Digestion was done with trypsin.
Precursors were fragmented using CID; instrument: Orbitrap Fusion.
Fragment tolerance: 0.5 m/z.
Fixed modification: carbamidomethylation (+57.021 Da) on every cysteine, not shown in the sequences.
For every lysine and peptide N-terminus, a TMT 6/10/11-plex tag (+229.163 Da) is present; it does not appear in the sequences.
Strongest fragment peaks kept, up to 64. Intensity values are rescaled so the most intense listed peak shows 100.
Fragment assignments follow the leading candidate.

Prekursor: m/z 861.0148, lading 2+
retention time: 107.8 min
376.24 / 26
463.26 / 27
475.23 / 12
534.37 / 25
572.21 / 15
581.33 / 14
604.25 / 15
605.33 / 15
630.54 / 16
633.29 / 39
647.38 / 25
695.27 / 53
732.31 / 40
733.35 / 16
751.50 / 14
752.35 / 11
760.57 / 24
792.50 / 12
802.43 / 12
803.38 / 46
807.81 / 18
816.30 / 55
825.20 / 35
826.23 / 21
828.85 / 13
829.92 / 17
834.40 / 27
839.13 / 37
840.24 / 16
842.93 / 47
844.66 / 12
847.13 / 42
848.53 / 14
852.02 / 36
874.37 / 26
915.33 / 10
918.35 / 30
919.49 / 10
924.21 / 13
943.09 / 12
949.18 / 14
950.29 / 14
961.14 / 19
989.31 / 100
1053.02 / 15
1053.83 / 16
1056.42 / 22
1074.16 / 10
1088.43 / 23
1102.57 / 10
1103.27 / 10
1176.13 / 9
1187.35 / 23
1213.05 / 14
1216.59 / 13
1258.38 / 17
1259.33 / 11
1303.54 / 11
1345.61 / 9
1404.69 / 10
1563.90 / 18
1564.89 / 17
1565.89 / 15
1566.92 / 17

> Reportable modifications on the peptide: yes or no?
No reportable modification.

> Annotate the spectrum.
376.24 y(1)+ +K; 463.26 y(2)+ +S; 534.37 y(3)+ +A; 647.38 y(4)+ +L; 760.57 y(5)+ +L; 847.13 y(6)+ +S; 918.35 y(7)+ +A; 989.31 y(8)+ +A; 1088.43 y(9)+ +V; 1216.59 y(10)+ +Q; 1303.54 y(11)+ +S; 1404.69 y(12)+ +T; 633.29 b(4)+; 732.31 b(5)+ +V; 803.38 b(6)+ +A; 874.37 b(7)+ +A; 1345.61 b(12)+; 1056.42 b(9)-H2O+; 605.33 a(4)+; 852.02 prec-H2O++; 733.35 b(5)+ iso1; 919.49 y(7)+ iso1

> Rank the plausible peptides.
1) STSQVAASLLASK [0.99]

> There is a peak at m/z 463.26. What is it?
Peak at m/z 463.26, assigned y(2)+: the last 2 residues (SK), charge 1+.